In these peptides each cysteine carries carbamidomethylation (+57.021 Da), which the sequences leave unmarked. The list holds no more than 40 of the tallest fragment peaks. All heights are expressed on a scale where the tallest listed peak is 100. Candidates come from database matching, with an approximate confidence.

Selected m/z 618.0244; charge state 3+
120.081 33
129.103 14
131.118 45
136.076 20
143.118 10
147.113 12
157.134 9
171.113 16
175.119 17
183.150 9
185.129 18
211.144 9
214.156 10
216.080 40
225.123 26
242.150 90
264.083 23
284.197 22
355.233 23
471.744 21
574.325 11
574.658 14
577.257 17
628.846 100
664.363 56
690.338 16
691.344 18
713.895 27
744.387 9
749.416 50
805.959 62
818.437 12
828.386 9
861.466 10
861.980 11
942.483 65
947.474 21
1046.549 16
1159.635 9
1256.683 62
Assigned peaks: 175.119 y1 +R; 577.257 y5; 690.338 y6 +I; 818.437 y7 +K; 947.474 y8 +E; 1046.549 y9 +V; 1159.635 y10 +L; 1256.683 y11 +P; 628.846 y11++; 664.363 y12++ +A; 713.895 y13++ +V; 749.416 y14++ +A; 805.959 y15++ +L; 242.150 b2 +LQ; 355.233 b3 +L; 861.466 y16-NH3++; 225.123 b2-NH3; 214.156 a2; 143.118 AV-CO internal; 157.134 LA-CO internal; 171.113 AV internal; 183.150 PL-CO internal; 185.129 LA internal; 211.144 PL internal; 284.197 LAV internal
Putative IDs:
1. LQLAVAPLVEKIGESER, 99%
Chemical formula: C82H142N22O26
Calculated mass: 1851.0466 Da
Intensity explained: 67%
Backbone bonds with an ion: 12 of 16
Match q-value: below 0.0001
Measured neutral mass: 1851.051 Da
Order not fixed by the main ion series: L1-Q2, G13-E16

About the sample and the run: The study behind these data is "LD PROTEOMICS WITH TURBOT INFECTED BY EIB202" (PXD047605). Origin (species): Scophthalmus maximus. Conditions of this sample: material: liver lipid droplets; time: 48 hours post-injection; treatment: PBS injection (control). Proteolysis was carried out with trypsin. Fragmentation: HCD; instrument: Q Exactive HF.